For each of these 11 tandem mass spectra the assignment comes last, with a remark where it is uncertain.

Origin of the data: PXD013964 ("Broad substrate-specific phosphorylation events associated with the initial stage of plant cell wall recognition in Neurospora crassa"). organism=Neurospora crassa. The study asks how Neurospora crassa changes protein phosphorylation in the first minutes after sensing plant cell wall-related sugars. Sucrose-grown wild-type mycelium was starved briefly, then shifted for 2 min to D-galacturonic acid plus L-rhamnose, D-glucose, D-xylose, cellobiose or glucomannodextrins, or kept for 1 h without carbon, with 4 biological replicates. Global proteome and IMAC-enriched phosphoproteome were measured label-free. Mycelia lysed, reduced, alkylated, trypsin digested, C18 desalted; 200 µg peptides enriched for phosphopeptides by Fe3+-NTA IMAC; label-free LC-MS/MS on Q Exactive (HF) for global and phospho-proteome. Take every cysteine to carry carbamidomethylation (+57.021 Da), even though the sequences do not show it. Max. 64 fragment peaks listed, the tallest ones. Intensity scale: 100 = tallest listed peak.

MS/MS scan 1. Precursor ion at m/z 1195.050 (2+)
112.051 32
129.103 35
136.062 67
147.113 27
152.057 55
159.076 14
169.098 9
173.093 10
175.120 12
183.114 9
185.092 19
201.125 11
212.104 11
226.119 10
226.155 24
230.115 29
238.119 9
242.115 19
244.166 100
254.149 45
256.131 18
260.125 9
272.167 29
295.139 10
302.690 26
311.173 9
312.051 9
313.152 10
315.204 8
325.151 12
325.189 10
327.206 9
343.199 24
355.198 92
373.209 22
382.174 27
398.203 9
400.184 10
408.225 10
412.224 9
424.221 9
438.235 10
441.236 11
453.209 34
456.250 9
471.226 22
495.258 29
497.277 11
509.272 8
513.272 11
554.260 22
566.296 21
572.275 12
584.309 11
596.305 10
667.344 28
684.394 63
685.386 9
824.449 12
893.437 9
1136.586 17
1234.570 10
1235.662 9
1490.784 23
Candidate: not identified

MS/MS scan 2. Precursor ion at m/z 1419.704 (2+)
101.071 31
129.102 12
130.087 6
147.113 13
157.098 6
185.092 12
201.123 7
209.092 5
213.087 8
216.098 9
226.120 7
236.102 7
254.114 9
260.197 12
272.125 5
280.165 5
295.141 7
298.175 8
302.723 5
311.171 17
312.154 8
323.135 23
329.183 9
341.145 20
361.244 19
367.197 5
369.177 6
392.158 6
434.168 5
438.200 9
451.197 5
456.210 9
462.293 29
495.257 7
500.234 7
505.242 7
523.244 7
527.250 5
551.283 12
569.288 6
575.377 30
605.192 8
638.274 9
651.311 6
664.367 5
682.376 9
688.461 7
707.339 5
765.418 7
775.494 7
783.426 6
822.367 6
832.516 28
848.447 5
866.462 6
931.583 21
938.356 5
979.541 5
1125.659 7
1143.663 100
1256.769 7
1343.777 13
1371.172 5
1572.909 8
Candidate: LSQPSSS(+79.97)PSSLDTQSIPDVGSILTTLK, uncertain; alternatively LSQPSSSPSS(+79.97)LDTQSIPDVGSILTTLK, outside chance; alternatively LSQPS(+79.97)SSPSSLDTQSIPDVGSILTTLK, outside chance; alternatively LSQPSSSPS(+79.97)SLDTQSIPDVGSILTTLK, outside chance
Peak labels, taking the likeliest candidate:
101.071	immonium Q
129.102	y1-H2O
130.087	y1-NH3
147.113	y1
157.098	internal VG
185.092	internal PS
201.123	b2
213.087	internal PD
216.098	internal SQ
226.120	internal QP
254.114	internal PSS-H2O
260.197	y2
272.125	internal PSS
280.165	internal SIP-H2O
298.175	internal SIP
311.171	b3-H2O
312.154	b3-NH3
329.183	b3
361.244	y3
369.177	internal PDVG
456.210	internal PDVGS
462.293	y4
495.257	b5-H2O
500.234	internal PSSLD
569.288	internal PDVGSI
575.377	y5
688.461	y6
775.494	y7
832.516	y8
931.583	y9
1125.659	y11-H2O
1143.663	y11
1343.777	y13

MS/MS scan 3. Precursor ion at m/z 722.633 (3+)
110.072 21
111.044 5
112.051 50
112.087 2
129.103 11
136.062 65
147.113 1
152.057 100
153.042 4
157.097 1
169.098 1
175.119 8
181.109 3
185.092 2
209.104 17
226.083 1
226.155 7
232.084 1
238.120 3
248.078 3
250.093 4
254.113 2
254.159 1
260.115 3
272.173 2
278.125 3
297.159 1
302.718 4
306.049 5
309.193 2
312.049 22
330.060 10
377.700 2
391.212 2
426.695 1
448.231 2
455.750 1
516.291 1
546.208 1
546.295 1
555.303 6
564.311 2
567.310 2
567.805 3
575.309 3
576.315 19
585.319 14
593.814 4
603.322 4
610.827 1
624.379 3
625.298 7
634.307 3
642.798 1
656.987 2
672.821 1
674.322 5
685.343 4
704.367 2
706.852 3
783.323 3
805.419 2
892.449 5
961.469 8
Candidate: not identified

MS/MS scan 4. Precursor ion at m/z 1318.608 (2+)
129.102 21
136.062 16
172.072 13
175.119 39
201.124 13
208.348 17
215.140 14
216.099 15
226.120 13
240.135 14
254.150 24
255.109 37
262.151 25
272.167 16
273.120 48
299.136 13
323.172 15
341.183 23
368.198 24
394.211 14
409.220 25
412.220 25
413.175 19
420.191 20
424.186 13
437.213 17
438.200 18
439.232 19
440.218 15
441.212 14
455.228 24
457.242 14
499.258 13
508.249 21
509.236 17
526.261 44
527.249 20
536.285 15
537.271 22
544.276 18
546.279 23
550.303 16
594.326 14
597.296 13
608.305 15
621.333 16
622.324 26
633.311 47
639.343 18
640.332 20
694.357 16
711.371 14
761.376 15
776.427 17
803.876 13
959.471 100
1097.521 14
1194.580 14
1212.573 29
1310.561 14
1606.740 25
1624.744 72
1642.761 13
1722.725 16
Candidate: GNTLASIASVPSNNPSS(+79.97)PTQSHFSR, probable; alternatively GNTLASIASVPSNNPS(+79.97)SPTQSHFSR, outside chance
Mods: phosphorylation on S17
Peak labels, taking the likeliest candidate:
172.072	b2
175.119	y1
201.124	internal SI
215.140	internal TL
216.099	internal NT
255.109	b3-H2O
262.151	y2
273.120	b3
299.136	internal PSN
368.198	b4-H2O
409.220	y3
413.175	internal PSNN
439.232	b5-H2O
440.218	b5-NH3
457.242	b5
526.261	b6-H2O
527.249	b6-NH3
544.276	b6
546.279	y4
633.311	y5
639.343	b7-H2O
640.332	b7-NH3
711.371	b8-NH3
761.376	y6
959.471	y8
1310.561	y11
1624.744	y15-H3PO4
1722.725	y15

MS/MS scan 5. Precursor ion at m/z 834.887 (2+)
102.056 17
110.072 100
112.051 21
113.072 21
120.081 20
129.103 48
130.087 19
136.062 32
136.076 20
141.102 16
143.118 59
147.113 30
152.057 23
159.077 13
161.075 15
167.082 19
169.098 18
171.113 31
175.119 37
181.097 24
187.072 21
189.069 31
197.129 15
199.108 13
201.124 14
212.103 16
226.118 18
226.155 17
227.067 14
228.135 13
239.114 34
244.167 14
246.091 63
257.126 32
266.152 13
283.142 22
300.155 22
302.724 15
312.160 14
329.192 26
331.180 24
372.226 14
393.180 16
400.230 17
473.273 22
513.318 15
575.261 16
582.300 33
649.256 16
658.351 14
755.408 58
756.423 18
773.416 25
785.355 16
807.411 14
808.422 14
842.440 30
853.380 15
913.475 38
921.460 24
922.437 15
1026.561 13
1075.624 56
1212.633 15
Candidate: GMGIGELAS(+79.97)PGQTGSVK, probable; alternatively GMGIGELASPGQTGS(+79.97)VK, outside chance
Mods: phosphorylation on S9
Peak labels, taking the likeliest candidate:
102.056	immonium E
129.103	y1-H2O
130.087	y1-NH3
147.113	y1
161.075	a2
189.069	b2
228.135	internal GIG
246.091	b3
283.142	internal PGQ
300.155	internal IGE
372.226	y4-H2O
473.273	y5-H2O
658.351	y7-H2O
755.408	y8-H2O
756.423	y8-H2O 13C
773.416	y8
842.440	y9-H3PO4
913.475	y10-H3PO4
922.437	y9-H2O
1026.561	y11-H3PO4
1212.633	y13-H3PO4

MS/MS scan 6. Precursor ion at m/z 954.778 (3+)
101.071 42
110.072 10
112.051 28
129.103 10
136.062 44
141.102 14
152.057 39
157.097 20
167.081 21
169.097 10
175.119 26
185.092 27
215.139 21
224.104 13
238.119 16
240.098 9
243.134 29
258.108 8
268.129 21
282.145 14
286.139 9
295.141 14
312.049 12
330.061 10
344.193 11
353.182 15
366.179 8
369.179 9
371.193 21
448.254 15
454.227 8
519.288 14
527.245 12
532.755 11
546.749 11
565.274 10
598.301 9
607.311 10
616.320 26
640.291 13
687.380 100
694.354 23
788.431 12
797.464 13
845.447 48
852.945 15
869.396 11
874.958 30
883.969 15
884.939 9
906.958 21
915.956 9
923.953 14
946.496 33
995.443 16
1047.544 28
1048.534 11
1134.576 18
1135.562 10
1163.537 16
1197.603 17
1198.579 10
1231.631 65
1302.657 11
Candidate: no reliable match

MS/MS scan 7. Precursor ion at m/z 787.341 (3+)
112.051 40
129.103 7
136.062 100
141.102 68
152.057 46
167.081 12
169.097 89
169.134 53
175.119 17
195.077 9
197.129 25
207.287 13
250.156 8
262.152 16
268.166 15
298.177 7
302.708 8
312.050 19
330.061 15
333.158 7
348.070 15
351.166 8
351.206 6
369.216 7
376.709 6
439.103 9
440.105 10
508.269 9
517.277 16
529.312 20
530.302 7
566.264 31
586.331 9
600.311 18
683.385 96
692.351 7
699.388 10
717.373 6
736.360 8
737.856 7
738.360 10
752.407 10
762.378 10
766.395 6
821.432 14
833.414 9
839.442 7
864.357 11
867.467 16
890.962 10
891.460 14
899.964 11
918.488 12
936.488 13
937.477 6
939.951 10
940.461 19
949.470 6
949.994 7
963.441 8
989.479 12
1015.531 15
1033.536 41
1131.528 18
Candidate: APVTATRTS(+79.97)PS(+79.97)PPSS(+79.97)PGPAVSR, favoured; alternatively APVTATRT(+79.97)SPS(+79.97)PPSS(+79.97)PGPAVSR, outside chance; alternatively APVTAT(+79.97)RTSPS(+79.97)PPSS(+79.97)PGPAVSR, outside chance
Peak labels, taking the likeliest candidate:
141.102	a2
169.097	b2
169.134	internal PV-CO
175.119	y1
197.129	internal PV
250.156	b3-H2O
262.152	y2
268.166	b3
298.177	internal PVT
351.206	b4-H2O
369.216	b4
376.709	y8-H3PO4++
517.277	y11-H3PO4++
529.312	y5
566.264	y11++
586.331	y6
683.385	y7
752.407	y8-H3PO4
839.442	y9-H3PO4
867.467	b9-H3PO4
936.488	y10-H3PO4
937.477	y10-H3PO4 13C
1033.536	y11-H3PO4
1131.528	y11

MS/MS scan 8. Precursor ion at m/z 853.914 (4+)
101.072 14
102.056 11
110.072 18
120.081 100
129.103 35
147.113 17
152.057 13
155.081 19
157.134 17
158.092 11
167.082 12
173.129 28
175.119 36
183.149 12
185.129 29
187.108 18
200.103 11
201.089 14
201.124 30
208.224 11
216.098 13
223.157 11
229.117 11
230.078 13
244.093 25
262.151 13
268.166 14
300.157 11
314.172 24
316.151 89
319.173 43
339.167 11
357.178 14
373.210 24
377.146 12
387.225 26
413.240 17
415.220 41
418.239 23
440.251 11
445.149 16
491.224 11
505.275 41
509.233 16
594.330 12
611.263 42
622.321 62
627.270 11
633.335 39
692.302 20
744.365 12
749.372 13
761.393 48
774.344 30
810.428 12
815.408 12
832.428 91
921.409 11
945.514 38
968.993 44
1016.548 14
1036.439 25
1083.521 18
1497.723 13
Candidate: no peptide assigned

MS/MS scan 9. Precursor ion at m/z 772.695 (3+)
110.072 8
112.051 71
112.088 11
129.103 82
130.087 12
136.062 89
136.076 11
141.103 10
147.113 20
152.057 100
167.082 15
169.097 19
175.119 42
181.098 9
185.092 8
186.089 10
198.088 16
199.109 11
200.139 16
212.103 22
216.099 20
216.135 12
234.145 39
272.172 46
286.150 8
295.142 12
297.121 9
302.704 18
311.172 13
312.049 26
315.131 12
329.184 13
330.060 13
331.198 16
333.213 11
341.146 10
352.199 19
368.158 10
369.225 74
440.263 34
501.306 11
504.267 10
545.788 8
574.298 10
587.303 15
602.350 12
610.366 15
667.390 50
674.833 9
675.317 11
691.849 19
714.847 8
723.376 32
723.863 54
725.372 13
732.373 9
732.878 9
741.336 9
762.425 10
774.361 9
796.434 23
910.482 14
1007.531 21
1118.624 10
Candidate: AKEGQAQGEGATT(+79.97)PNEGGLAPPR, favoured; alternatively AKEGQAQGEGAT(+79.97)TPNEGGLAPPR, outside chance
Peak labels, taking the likeliest candidate:
112.088	immonium R-NH3
175.119	y1
185.092	b4-NH3++
200.139	b2
272.172	y2
297.121	internal EGQ-H2O
311.172	b3-H2O
315.131	internal EGQ
329.184	b3
341.146	internal PNE
352.199	y3-NH3
369.225	y3
440.263	y4
504.267	y10++
545.788	y11-H3PO4++
610.366	y6
667.390	y7
796.434	y8
910.482	y9
1007.531	y10

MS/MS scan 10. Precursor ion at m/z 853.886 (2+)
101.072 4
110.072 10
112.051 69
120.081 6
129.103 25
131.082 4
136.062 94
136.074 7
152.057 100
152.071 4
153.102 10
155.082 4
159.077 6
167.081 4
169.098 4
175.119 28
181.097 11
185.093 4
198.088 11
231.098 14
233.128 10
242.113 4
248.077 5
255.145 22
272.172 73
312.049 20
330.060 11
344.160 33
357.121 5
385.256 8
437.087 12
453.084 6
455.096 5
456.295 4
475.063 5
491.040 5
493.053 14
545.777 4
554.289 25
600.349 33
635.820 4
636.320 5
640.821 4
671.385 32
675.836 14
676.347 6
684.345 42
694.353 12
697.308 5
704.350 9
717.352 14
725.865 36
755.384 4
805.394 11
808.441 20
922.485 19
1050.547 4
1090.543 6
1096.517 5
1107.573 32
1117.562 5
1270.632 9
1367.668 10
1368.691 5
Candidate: SAT(+79.97)PYGQNHAGSAIPR, secure
Mods: phosphorylation on T3
Peak labels:
101.072	immonium Q
110.072	immonium H
131.082	a2
136.074	immonium Y
159.077	b2
175.119	y1
242.113	b3-H3PO4
255.145	y2-NH3
272.172	y2
385.256	y3
456.295	y4
545.777	y11-NH3++
554.289	y11++
600.349	y6
635.820	y12++
636.320	y12++ 13C
671.385	y7
675.836	y13-NH3++
676.347	y13-NH3++ 13C
684.345	y13++
697.308	internal PYGQNH
725.865	y14-H3PO4++
808.441	y8
922.485	y9
1050.547	y10
1090.543	y11-NH3
1107.573	y11
1270.632	y12
1367.668	y13
1368.691	y13 13C

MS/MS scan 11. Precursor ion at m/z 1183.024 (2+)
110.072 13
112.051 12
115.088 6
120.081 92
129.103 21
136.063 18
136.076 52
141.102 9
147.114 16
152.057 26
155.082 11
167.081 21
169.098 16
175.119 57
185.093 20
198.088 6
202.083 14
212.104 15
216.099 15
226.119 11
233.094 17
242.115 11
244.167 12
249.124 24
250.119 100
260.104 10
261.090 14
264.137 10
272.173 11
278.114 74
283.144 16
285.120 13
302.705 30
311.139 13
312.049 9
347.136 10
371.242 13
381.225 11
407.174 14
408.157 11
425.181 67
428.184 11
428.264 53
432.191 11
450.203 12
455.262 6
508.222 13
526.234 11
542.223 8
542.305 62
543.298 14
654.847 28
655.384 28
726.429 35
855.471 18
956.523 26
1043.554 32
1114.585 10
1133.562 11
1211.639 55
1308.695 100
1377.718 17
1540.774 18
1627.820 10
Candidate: NYFTNSYS(+79.97)PPASTEAINGPVR, secure
Mods: phosphorylation on S8
Peak labels:
120.081	immonium F
136.076	immonium Y
141.102	internal PA-CO
155.082	internal GP
169.098	internal PA
175.119	y1
198.088	internal TN-H2O
202.083	internal NS
216.099	internal TN
249.124	internal FT
250.119	a2
260.104	b2-H2O
261.090	b2-NH3
278.114	b2
283.144	internal YF-CO
311.139	internal YF
371.242	y3
407.174	b3-H2O
408.157	b3-NH3
425.181	b3
428.264	y4
450.203	internal FTNS
508.222	b4-H2O
526.234	b4
542.305	y5
654.847	y13++
655.384	y6
726.429	y7
855.471	y8
956.523	y9
1043.554	y10
1114.585	y11
1211.639	y12
1308.695	y13
1377.718	y14-H3PO4
1540.774	y15-H3PO4
1627.820	y16-H3PO4